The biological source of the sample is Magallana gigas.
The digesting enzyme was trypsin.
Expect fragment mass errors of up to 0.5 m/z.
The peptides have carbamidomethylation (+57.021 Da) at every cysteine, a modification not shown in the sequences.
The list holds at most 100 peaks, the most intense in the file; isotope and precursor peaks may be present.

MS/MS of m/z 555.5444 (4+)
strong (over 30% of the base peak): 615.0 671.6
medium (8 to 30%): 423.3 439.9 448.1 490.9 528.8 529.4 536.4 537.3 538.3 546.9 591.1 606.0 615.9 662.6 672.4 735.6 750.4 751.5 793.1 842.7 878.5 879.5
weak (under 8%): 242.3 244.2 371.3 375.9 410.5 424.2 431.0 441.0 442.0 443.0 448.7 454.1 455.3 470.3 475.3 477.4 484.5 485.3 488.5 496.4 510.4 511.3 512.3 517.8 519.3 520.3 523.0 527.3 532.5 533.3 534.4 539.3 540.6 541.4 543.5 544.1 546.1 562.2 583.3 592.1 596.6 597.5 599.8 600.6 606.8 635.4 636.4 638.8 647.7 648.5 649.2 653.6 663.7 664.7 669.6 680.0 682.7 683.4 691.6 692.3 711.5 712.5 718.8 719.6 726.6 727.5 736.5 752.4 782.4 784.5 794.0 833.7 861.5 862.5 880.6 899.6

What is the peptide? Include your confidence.
ETDKRPSATELLQDVLFEK [99%]

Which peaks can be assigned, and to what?
423.3 y3, 536.4 y4, 635.4 y5, 750.4 y6, 878.5 y7, 439.9 y7(2+), 615.0 b11(2+), 671.6 b12(2+), 448.1 b12(3+), 735.6 b13(2+), 490.9 b13(3+), 793.1 b14(2+), 842.7 b15(2+), 606.0 b11-H2O(2+), 662.6 b12-H2O(2+), 424.2 y3 isotope, 636.4 y5 isotope, 751.5 y6 isotope, 879.5 y7 isotope

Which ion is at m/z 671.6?
m/z 671.6 is b12(2+): the first 12 residues (ETDKRPSATELL), charge 2+.